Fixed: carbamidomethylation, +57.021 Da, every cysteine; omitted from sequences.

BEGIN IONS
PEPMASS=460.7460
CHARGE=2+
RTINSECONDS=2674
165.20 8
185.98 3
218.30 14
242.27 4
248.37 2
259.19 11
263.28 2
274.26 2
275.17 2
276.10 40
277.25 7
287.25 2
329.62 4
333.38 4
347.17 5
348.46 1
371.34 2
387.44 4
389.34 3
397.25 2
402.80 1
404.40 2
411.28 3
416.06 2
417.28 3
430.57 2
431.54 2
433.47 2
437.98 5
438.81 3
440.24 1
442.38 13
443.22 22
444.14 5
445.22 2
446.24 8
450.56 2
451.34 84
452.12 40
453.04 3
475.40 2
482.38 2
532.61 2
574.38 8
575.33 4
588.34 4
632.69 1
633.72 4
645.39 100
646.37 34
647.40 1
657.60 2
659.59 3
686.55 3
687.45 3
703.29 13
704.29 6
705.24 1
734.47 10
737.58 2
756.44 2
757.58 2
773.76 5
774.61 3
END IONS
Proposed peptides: {"FQAQLDAK": "99%"}
Elemental formula: C41H65N11O13
Calculated monoisotopic mass: 919.4763 Da
Precursor mass error: +1.2 ppm
Explained intensity: 62%
Cleavages seen: 5 of 7
Protein's organism: Myxococcus xanthus
Neutral mass: 919.477 Da
Assignments: 218.30 y2 | 333.38 y3 | 446.24 y4 | 574.38 y5 | 645.39 y6 | 276.10 b2 | 347.17 b3 | 475.40 b4 | 588.34 b5 | 703.29 b6 | 259.19 b2-NH3 | 451.34 precursor-H2O(2+) | 575.33 y5 isotope | 646.37 y6 isotope | 704.29 b6 isotope

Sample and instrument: Sample origin: Myxococcus xanthus DK 1622. The sample: strain: DK1622; material: colony cells from interaction zone; medium: CTT agar (1.5%); pairing: wild type with wild type (non-boundary); genotype: wild type. enzyme=trypsin. Data were collected with CID fragmentation on LTQ Orbitrap Velos. Fragment m/z values are accurate only to about 0.5.